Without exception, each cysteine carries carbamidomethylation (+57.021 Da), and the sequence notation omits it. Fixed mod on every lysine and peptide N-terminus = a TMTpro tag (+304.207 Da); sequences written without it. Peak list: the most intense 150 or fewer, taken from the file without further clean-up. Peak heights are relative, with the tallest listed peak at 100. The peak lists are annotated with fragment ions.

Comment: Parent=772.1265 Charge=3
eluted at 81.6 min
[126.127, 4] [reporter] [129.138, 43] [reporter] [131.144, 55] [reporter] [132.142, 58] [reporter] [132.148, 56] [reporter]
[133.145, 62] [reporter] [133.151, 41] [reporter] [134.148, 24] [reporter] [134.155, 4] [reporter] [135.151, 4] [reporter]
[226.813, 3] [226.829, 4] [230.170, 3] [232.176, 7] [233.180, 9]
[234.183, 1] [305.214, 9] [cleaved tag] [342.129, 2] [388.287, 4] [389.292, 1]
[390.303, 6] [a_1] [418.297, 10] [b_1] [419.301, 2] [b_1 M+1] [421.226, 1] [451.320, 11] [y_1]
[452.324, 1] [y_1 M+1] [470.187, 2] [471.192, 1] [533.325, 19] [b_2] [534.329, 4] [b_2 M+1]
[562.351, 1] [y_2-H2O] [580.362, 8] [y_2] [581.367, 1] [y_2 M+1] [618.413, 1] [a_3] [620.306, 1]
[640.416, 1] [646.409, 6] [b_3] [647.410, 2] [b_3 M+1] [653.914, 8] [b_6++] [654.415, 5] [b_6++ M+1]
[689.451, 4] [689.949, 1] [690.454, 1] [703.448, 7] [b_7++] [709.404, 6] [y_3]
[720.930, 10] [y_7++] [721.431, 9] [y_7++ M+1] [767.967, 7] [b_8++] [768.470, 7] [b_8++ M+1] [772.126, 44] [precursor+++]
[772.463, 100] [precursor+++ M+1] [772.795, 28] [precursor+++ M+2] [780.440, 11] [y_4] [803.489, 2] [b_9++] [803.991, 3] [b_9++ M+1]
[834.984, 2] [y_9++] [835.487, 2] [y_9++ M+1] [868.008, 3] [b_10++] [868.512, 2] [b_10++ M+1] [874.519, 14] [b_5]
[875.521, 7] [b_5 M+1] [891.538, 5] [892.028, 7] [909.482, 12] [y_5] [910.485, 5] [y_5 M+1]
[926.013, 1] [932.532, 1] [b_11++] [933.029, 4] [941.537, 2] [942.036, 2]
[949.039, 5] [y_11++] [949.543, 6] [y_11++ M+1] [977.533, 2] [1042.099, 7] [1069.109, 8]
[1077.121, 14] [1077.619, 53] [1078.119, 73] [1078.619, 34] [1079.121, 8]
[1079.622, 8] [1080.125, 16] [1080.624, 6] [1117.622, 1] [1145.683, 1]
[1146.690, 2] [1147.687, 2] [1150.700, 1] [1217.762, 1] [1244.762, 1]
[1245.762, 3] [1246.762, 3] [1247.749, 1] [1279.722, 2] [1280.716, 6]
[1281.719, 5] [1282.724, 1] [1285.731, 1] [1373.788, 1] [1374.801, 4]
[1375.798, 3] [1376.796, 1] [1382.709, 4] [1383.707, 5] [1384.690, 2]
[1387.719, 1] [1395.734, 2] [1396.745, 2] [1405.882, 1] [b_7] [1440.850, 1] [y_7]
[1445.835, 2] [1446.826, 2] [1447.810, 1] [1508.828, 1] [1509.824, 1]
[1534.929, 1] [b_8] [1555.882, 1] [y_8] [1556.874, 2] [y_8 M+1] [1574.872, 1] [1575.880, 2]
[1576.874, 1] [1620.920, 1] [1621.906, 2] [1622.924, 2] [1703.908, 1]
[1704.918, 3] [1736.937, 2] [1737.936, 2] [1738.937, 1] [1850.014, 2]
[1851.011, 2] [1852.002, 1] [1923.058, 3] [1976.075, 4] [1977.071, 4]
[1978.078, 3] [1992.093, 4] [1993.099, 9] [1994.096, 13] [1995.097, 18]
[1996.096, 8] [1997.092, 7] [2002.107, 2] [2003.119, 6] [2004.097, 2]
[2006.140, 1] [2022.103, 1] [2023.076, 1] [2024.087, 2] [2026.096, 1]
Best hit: IDLLDKVEAEEK
Confidence: confident
Modifications: only the fixed ones
Calculated monoisotopic mass: 2313.3613 Da
Mass error: -1.6 ppm
Share of listed intensity explained: 61%
Bonds covered: 11 of 11
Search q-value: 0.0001
Observed mass: 2313.358 Da

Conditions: Protease used: trypsin. Acquisition was done on Orbitrap Fusion Lumos.